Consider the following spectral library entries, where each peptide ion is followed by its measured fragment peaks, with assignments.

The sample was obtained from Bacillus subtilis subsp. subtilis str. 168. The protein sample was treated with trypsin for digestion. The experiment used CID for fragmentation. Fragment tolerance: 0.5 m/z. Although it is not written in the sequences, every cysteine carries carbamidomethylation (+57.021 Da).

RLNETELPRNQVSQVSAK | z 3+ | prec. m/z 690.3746
#1 (275.10 m/z, 5)
#2 (303.15 m/z, 8)
#3 (305.19 m/z, 6) y3
#4 (388.36 m/z, 10)
#5 (416.20 m/z, 8)
#6 (456.28 m/z, 4)
#7 (473.18 m/z, 24)
#8 (499.37 m/z, 4)
#9 (501.32 m/z, 4)
#10 (513.38 m/z, 4) b4
#11 (516.23 m/z, 8)
#12 (518.37 m/z, 4)
#13 (555.68 m/z, 5)
#14 (612.15 m/z, 4)
#15 (618.19 m/z, 4)
#16 (619.23 m/z, 5) y6
#17 (629.38 m/z, 4)
#18 (630.46 m/z, 3)
#19 (646.50 m/z, 5)
#20 (647.44 m/z, 100)
#21 (648.39 m/z, 6)
#22 (664.19 m/z, 31) y12^2
#23 (665.10 m/z, 5)
#24 (669.26 m/z, 5)
#25 (672.46 m/z, 15)
#26 (673.41 m/z, 39)
#27 (676.38 m/z, 10) b11^2
#28 (677.13 m/z, 4)
#29 (678.70 m/z, 4)
#30 (682.01 m/z, 11)
#31 (712.13 m/z, 4)
#32 (726.22 m/z, 14) b12^2 or b6-17
#33 (743.46 m/z, 17) b6
#34 (744.47 m/z, 5) b6 13C
#35 (760.74 m/z, 8)
#36 (769.70 m/z, 9) b13^2
#37 (779.18 m/z, 9) y14^2
#38 (819.46 m/z, 3)
#39 (825.17 m/z, 8)
#40 (833.72 m/z, 30) b14^2
#41 (834.50 m/z, 8)
#42 (856.53 m/z, 6) b7
#43 (869.32 m/z, 20)
#44 (870.12 m/z, 10)
#45 (874.92 m/z, 4)
#46 (883.31 m/z, 22) b15^2
#47 (884.00 m/z, 5)
#48 (891.95 m/z, 4)
#49 (909.38 m/z, 5)
#50 (912.49 m/z, 5)
#51 (913.49 m/z, 4)
#52 (917.76 m/z, 16) b16-18^2
#53 (918.82 m/z, 4)
#54 (926.88 m/z, 20) b16^2
#55 (927.66 m/z, 5)
#56 (939.41 m/z, 4)
#57 (947.97 m/z, 9) y17-18^2
#58 (948.76 m/z, 12)
#59 (953.45 m/z, 5)
#60 (954.22 m/z, 3)
#61 (962.31 m/z, 32) b17^2
#62 (963.12 m/z, 10)
#63 (971.25 m/z, 12)
#64 (1005.82 m/z, 3)
Match probability: 0.99

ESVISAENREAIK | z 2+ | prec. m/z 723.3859
#1 (260.20 m/z, 4) y2
#2 (298.12 m/z, 4)
#3 (316.14 m/z, 6) b3
#4 (331.39 m/z, 5) y3
#5 (383.28 m/z, 4)
#6 (401.31 m/z, 4) a4
#7 (460.35 m/z, 4) y4
#8 (496.33 m/z, 5)
#9 (509.29 m/z, 6) y9^2
#10 (565.90 m/z, 26) y10^2
#11 (566.98 m/z, 4)
#12 (577.41 m/z, 4)
#13 (600.30 m/z, 4)
#14 (615.32 m/z, 9) y11^2
#15 (616.12 m/z, 13)
#16 (649.55 m/z, 4)
#17 (658.57 m/z, 10)
#18 (659.47 m/z, 39)
#19 (660.48 m/z, 9)
#20 (662.41 m/z, 5)
#21 (664.65 m/z, 4)
#22 (671.22 m/z, 5)
#23 (672.20 m/z, 6)
#24 (679.50 m/z, 5)
#25 (680.44 m/z, 27)
#26 (681.41 m/z, 11)
#27 (689.35 m/z, 5)
#28 (693.30 m/z, 12)
#29 (694.08 m/z, 11)
#30 (698.06 m/z, 4)
#31 (701.77 m/z, 7)
#32 (702.61 m/z, 26)
#33 (705.64 m/z, 18)
#34 (706.48 m/z, 43)
#35 (707.42 m/z, 14)
#36 (713.41 m/z, 3) y6-17
#37 (714.64 m/z, 100) parent-18^2
#38 (715.51 m/z, 32)
#39 (731.56 m/z, 6)
#40 (758.48 m/z, 7)
#41 (859.59 m/z, 14) y7
#42 (860.74 m/z, 5) y7 13C
#43 (871.68 m/z, 5)
#44 (889.64 m/z, 6)
#45 (930.57 m/z, 18) y8
#46 (931.62 m/z, 10) y8 13C
#47 (986.63 m/z, 4) b9
#48 (999.64 m/z, 6) y9-18
#49 (1000.62 m/z, 11) y9-17
#50 (1001.69 m/z, 6) y9-17 13C
#51 (1017.63 m/z, 48) y9
#52 (1018.68 m/z, 31) y9 13C
#53 (1115.67 m/z, 7) b10
#54 (1116.79 m/z, 5) b10 13C
#55 (1130.73 m/z, 11) y10
#56 (1131.74 m/z, 9) y10 13C
#57 (1168.70 m/z, 4) b11-18
#58 (1169.69 m/z, 6) b11-17
#59 (1186.73 m/z, 15) b11
#60 (1187.76 m/z, 11) b11 13C
#61 (1282.83 m/z, 4) b12-17
#62 (1299.74 m/z, 20) b12
#63 (1300.78 m/z, 13) b12 13C
#64 (1301.73 m/z, 5)
Match probability: 0.99

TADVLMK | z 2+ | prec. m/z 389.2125
#1 (129.20 m/z, 1)
#2 (130.06 m/z, 2)
#3 (145.12 m/z, 16) a2
#4 (147.11 m/z, 4) y1
#5 (173.05 m/z, 19) b2
#6 (186.14 m/z, 1)
#7 (212.16 m/z, 3)
#8 (240.25 m/z, 3)
#9 (258.31 m/z, 1)
#10 (260.23 m/z, 2)
#11 (268.22 m/z, 2)
#12 (272.17 m/z, 2)
#13 (278.22 m/z, 4) y2
#14 (288.16 m/z, 3) b3
#15 (299.17 m/z, 1)
#16 (308.27 m/z, 1)
#17 (329.15 m/z, 3)
#18 (330.30 m/z, 1)
#19 (331.72 m/z, 4)
#20 (338.84 m/z, 1)
#21 (349.02 m/z, 1)
#22 (356.57 m/z, 2)
#23 (357.72 m/z, 7)
#24 (358.90 m/z, 4)
#25 (361.29 m/z, 2)
#26 (365.38 m/z, 1)
#27 (366.94 m/z, 13)
#28 (367.86 m/z, 7)
#29 (369.06 m/z, 2)
#30 (371.21 m/z, 17)
#31 (372.24 m/z, 3)
#32 (373.95 m/z, 1)
#33 (374.94 m/z, 2)
#34 (377.14 m/z, 1)
#35 (378.03 m/z, 1)
#36 (380.29 m/z, 100) parent-18^2
#37 (381.25 m/z, 3)
#38 (382.73 m/z, 2)
#39 (416.37 m/z, 1)
#40 (424.84 m/z, 1)
#41 (482.21 m/z, 3) b5-18
#42 (487.36 m/z, 1)
#43 (490.26 m/z, 5) y4
#44 (492.29 m/z, 7)
#45 (493.38 m/z, 2)
#46 (500.32 m/z, 3) b5
#47 (509.08 m/z, 3)
#48 (509.84 m/z, 2)
#49 (515.43 m/z, 1)
#50 (517.20 m/z, 2)
#51 (518.38 m/z, 3)
#52 (525.36 m/z, 1)
#53 (547.40 m/z, 2)
#54 (548.33 m/z, 5)
#55 (549.29 m/z, 1)
#56 (605.36 m/z, 89) y5
#57 (606.34 m/z, 3) y5 13C
#58 (613.39 m/z, 2)
#59 (631.35 m/z, 2) b6
#60 (676.39 m/z, 10) y6
Match probability: 0.98

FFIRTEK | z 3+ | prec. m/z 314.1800
#1 (120.11 m/z, 20) immonium F
#2 (121.12 m/z, 1)
#3 (129.14 m/z, 1)
#4 (130.07 m/z, 2) y1-17
#5 (147.07 m/z, 3) y1
#6 (253.39 m/z, 1)
#7 (267.11 m/z, 31) a2 or y4^2
#8 (268.16 m/z, 3)
#9 (270.29 m/z, 1)
#10 (282.76 m/z, 5) b4^2
#11 (286.11 m/z, 1)
#12 (291.37 m/z, 1)
#13 (292.36 m/z, 3)
#14 (295.18 m/z, 12) b2
#15 (296.22 m/z, 4)
#16 (297.23 m/z, 2)
#17 (299.22 m/z, 1)
#18 (302.30 m/z, 1)
#19 (304.98 m/z, 6)
#20 (305.74 m/z, 2)
#21 (308.29 m/z, 1)
#22 (323.78 m/z, 78) y5^2
#23 (377.13 m/z, 2)
#24 (388.49 m/z, 3)
#25 (397.38 m/z, 100) y6^2
#26 (398.21 m/z, 1)
#27 (406.97 m/z, 2)
#28 (500.34 m/z, 5)
#29 (501.39 m/z, 1)
#30 (518.31 m/z, 2)
#31 (647.49 m/z, 1)
Match probability: 0.99

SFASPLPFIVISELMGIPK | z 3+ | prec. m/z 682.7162
#1 (207.17 m/z, 10) a2
#2 (244.14 m/z, 45) y2
#3 (328.77 m/z, 11)
#4 (357.29 m/z, 20) y3
#5 (393.23 m/z, 13) b4
#6 (414.37 m/z, 23) y4
#7 (433.26 m/z, 10)
#8 (518.23 m/z, 10)
#9 (545.37 m/z, 14) y5
#10 (589.53 m/z, 10)
#11 (595.47 m/z, 10)
#12 (598.15 m/z, 11)
#13 (600.43 m/z, 10) y11^2
#14 (603.41 m/z, 13) b6
#15 (616.62 m/z, 15)
#16 (633.77 m/z, 10)
#17 (639.53 m/z, 11)
#18 (651.09 m/z, 16)
#19 (652.24 m/z, 19)
#20 (658.36 m/z, 36) y6
#21 (660.73 m/z, 16)
#22 (661.56 m/z, 14)
#23 (664.39 m/z, 35)
#24 (665.34 m/z, 28)
#25 (667.38 m/z, 12)
#26 (668.46 m/z, 10)
#27 (671.45 m/z, 21)
#28 (672.06 m/z, 15)
#29 (673.27 m/z, 12)
#30 (695.00 m/z, 11) b13^2
#31 (720.65 m/z, 10)
#32 (722.92 m/z, 12)
#33 (729.01 m/z, 11)
#34 (730.39 m/z, 14)
#35 (744.41 m/z, 14)
#36 (751.72 m/z, 11) b14^2
#37 (780.87 m/z, 10)
#38 (787.65 m/z, 25) y7
#39 (800.44 m/z, 22)
#40 (815.61 m/z, 20)
#41 (816.98 m/z, 17) b15^2
#42 (823.05 m/z, 11)
#43 (825.31 m/z, 16)
#44 (827.45 m/z, 40) y15^2
#45 (828.41 m/z, 11)
#46 (832.42 m/z, 11)
#47 (834.46 m/z, 10)
#48 (843.70 m/z, 12)
#49 (845.47 m/z, 100) b16^2
#50 (850.49 m/z, 13)
#51 (861.99 m/z, 10)
#52 (871.20 m/z, 30) y16^2
#53 (874.58 m/z, 24) y8
#54 (898.50 m/z, 14)
#55 (902.13 m/z, 80) b17^2
#56 (906.66 m/z, 86) y17^2
#57 (909.26 m/z, 12)
#58 (929.53 m/z, 10)
#59 (956.74 m/z, 10)
#60 (960.56 m/z, 31) b9
#61 (1059.87 m/z, 14)
#62 (1087.81 m/z, 23)
#63 (1200.84 m/z, 11)
#64 (1690.05 m/z, 14) b16
Match probability: 0.99

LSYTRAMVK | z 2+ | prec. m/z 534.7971
#1 (201.11 m/z, 6) b2
#2 (246.18 m/z, 8) y2
#3 (294.28 m/z, 11)
#4 (374.21 m/z, 8)
#5 (374.83 m/z, 3)
#6 (377.26 m/z, 3) y3
#7 (412.38 m/z, 5)
#8 (423.60 m/z, 4)
#9 (425.90 m/z, 3)
#10 (434.90 m/z, 39) y7^2
#11 (438.88 m/z, 3)
#12 (447.60 m/z, 5)
#13 (448.33 m/z, 8) y4
#14 (469.46 m/z, 8)
#15 (478.25 m/z, 52) y8^2
#16 (478.88 m/z, 20)
#17 (483.50 m/z, 11)
#18 (491.30 m/z, 5)
#19 (502.64 m/z, 6)
#20 (504.13 m/z, 10)
#21 (504.98 m/z, 4)
#22 (509.27 m/z, 4)
#23 (511.24 m/z, 4)
#24 (512.95 m/z, 28)
#25 (515.08 m/z, 5)
#26 (516.41 m/z, 14)
#27 (517.21 m/z, 8)
#28 (517.94 m/z, 5)
#29 (520.01 m/z, 4)
#30 (520.69 m/z, 20)
#31 (523.21 m/z, 5)
#32 (525.84 m/z, 100) parent-18^2
#33 (559.57 m/z, 4)
#34 (604.46 m/z, 7)
#35 (621.35 m/z, 7) b5
#36 (633.70 m/z, 4)
#37 (634.40 m/z, 6)
#38 (647.02 m/z, 12)
#39 (655.56 m/z, 32)
#40 (687.48 m/z, 3) y6-18
#41 (692.43 m/z, 8) b6
#42 (696.45 m/z, 3)
#43 (705.44 m/z, 25) y6
#44 (706.64 m/z, 8)
#45 (715.52 m/z, 4)
#46 (720.49 m/z, 5)
#47 (722.47 m/z, 7)
#48 (729.27 m/z, 7)
#49 (795.57 m/z, 5)
#50 (809.46 m/z, 7)
#51 (823.44 m/z, 48) b7
#52 (824.55 m/z, 18) b7 13C
#53 (850.64 m/z, 4)
#54 (851.52 m/z, 6) y7-17
#55 (867.43 m/z, 3)
#56 (868.50 m/z, 29) y7
#57 (869.51 m/z, 11) y7 13C
#58 (894.62 m/z, 10)
#59 (904.61 m/z, 5)
#60 (922.50 m/z, 96) b8
#61 (923.55 m/z, 42) b8 13C
#62 (940.63 m/z, 9)
#63 (955.56 m/z, 14) y8
#64 (956.59 m/z, 5) y8 13C
Match probability: 0.99